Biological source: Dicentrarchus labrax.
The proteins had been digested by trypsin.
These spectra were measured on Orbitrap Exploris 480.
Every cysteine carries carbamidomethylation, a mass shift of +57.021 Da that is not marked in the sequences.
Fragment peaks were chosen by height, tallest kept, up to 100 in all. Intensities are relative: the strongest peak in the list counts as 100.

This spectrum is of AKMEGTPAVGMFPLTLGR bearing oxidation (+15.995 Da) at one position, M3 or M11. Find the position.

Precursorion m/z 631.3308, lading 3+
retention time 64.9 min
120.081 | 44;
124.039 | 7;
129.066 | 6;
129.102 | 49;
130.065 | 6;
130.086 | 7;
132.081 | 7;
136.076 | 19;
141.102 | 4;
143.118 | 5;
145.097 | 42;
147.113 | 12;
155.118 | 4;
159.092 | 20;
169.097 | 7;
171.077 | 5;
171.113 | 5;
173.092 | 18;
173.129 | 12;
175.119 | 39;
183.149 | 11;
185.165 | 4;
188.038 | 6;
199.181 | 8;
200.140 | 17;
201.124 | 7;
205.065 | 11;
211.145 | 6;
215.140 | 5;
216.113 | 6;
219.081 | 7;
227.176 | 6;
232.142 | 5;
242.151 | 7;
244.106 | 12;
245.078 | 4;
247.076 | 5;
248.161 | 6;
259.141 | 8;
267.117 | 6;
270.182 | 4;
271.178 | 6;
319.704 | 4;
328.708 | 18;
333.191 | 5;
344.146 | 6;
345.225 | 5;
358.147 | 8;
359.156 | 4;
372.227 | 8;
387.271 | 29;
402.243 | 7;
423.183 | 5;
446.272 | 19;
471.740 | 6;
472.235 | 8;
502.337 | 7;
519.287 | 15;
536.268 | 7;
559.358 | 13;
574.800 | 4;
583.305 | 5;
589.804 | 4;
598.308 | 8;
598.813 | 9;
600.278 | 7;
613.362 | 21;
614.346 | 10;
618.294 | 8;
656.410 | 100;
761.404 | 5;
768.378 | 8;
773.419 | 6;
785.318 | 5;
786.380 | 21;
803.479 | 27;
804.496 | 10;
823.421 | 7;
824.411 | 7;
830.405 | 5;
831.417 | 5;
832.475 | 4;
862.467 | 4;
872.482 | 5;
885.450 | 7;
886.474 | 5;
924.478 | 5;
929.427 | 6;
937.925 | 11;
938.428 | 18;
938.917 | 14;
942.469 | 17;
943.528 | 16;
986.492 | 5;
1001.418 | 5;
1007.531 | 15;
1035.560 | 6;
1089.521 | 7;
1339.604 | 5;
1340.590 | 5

Site assignment: M11 (AKMEGTPAVGM[Oxidation]FPLTLGR). Placement on M11 fits b8 at 786.380, b10 at 942.469 and y9 at 1007.531; placement on M3 does not.

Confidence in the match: 99%
Interpreted peaks: F immonium 120.08, y1 175.12, b2 200.14, y2 232.14, y5-H2O++ 271.18, y6-H2O++ 319.70, y6++ 328.71, y3 345.23, y7++ 402.24, y4 446.27, b10++ 471.74, y5 559.36, b6-H2O 600.28, b6 618.29, y6 656.41, b8-H2O 768.38, b8 786.38, y7 803.48, b9 885.45, b10 942.47, y9 1007.53